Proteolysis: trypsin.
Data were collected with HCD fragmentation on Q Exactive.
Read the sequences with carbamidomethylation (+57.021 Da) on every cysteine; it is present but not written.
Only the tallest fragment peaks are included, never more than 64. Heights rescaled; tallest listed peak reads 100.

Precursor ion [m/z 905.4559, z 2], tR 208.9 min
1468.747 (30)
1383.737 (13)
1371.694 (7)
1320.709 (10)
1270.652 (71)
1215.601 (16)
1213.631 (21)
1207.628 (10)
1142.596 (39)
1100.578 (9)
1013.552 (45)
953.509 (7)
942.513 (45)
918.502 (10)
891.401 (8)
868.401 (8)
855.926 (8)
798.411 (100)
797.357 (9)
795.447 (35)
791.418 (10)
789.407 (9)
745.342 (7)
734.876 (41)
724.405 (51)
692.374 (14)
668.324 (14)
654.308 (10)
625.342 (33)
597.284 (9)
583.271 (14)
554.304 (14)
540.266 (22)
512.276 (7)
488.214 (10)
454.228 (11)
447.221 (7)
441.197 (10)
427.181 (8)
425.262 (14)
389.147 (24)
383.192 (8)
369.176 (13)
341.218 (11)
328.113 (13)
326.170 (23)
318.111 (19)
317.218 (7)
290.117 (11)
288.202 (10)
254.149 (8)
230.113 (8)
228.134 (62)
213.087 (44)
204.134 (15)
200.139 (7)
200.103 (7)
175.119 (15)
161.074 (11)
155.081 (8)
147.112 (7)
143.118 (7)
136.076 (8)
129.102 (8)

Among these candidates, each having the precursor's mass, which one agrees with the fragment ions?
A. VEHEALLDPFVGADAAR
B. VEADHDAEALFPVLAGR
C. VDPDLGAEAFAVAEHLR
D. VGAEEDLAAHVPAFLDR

Choose C, VDPDLGAEAFAVAEHLR.

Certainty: firm, 99%
Annotation: y1 at 175.119, y2 at 288.202, y3 at 425.262, y4 at 554.304, y5 at 625.342, y6 at 724.405, y7 at 795.447, y8 at 942.513, y9 at 1013.552, y10 at 1142.596, y11 at 1213.631, y12 at 1270.652, y13 at 1383.737, y13^2 at 692.374, y15^2 at 798.411, y16^2 at 855.926, b4 at 427.181, b5 at 540.266, b6 at 597.284, b7 at 668.324, b9 at 868.401, y15-H2O^2 at 789.407, internal DP at 213.087, internal PDL at 326.170, internal DPD at 328.113, internal PDLG at 383.192, internal DPDL at 441.197, internal PDLGA at 454.228, internal PDLGAE at 583.271
Further peaks fit a co-eluting peptide: LNLPGVDFTQPYFIGK, charge 2, m/z 904.98; its peaks: y1 at 147.112, y2 at 204.134, b2 at 228.134, y3 at 317.218, b3 at 341.218, y8 at 953.509, y9 at 1100.578, y10 at 1215.601, y12 at 1371.694, y13 at 1468.747